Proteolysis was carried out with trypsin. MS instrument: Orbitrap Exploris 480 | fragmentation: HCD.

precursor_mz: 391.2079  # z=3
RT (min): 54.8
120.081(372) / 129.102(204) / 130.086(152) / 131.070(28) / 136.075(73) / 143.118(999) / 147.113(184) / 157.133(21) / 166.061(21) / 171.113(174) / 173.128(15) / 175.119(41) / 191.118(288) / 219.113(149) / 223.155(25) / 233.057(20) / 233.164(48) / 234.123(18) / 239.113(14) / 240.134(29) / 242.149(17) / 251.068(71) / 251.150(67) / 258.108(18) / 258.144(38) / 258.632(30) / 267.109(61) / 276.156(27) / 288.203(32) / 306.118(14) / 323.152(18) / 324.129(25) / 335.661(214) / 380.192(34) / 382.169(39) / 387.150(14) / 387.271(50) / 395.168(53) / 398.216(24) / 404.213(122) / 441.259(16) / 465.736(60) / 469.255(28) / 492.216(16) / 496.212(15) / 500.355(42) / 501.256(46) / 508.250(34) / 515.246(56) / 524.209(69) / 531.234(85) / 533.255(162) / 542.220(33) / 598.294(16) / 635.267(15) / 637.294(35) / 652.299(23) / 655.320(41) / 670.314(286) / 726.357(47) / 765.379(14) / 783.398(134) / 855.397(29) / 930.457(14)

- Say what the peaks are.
  147.113 y1, 276.156 y2, 404.213 y4, 533.255 y5, 670.314 y6, 335.661 y6 2+, 783.398 y7, 465.736 y8 2+, 501.256 y9 2+, 171.113 b2, 242.149 b3, 129.102 y1-H2O, 130.086 y1-NH3, 258.144 y2-H2O, 515.246 y5-H2O, 652.299 y6-H2O, 143.118 a2, 191.118 internal AF-CO, 219.113 internal AF, 223.155 internal LH-CO, 239.113 internal HE-CO, 251.150 internal LH, 258.108 internal EGA, 267.109 internal HE, 306.118 internal HEG-H2O, 324.129 internal HEG, 380.192 internal LHE, 387.150 internal EGAE, 395.168 internal HEGA, 398.216 internal FLH, 469.255 internal AFLH, 120.081 F immonium

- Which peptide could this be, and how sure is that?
  GLAFLHEGAEK
How sure: 0.99